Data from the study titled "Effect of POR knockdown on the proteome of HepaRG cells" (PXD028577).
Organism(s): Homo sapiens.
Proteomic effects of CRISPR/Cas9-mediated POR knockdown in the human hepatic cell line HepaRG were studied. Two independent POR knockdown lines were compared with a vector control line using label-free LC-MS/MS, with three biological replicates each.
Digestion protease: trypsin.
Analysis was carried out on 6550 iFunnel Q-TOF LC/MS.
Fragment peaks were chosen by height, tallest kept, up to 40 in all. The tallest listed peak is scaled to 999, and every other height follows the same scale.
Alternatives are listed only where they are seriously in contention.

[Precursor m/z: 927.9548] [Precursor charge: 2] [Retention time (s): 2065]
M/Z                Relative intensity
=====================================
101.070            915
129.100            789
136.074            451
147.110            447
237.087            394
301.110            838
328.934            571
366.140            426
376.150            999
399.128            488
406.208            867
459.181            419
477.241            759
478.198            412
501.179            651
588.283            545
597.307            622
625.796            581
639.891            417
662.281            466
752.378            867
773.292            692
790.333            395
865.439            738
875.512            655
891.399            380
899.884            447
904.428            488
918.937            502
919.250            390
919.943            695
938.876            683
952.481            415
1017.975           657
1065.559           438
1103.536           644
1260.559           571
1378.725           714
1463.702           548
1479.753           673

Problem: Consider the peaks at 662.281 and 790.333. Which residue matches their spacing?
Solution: Difference 128.052, in line with glutamine (Q) (residue mass 128.059).

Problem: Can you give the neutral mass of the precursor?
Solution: In daltons, 1853.895, from (m/z − 1.00728) × 2.

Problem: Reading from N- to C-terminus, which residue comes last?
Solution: Lysine, written K.

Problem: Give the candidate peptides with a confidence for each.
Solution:
1. DPYTGQQISLFQAMQK (prob. 0.99)

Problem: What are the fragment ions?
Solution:
y1+	147.110
y3+	406.208
y4+	477.241
y6+	752.378
y7+	865.439
y8+	952.481
y9+	1065.559
y10++	597.307
y12+	1378.725
y13+	1479.753
b3+	376.150
b6+	662.281
b7+	790.333
b10+	1103.536
y1-H2O+	129.100
y5-NH3+	588.283
b4-H2O+	459.181
b7-NH3+	773.292
precursor-H2O++	918.937
imm. Q	101.070
imm. Y	136.074

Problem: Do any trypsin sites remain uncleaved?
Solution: Count: 0.

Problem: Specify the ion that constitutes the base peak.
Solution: At m/z 376.150 the ion is b3+, which denotes the first 3 residues (DPY), charge 1+.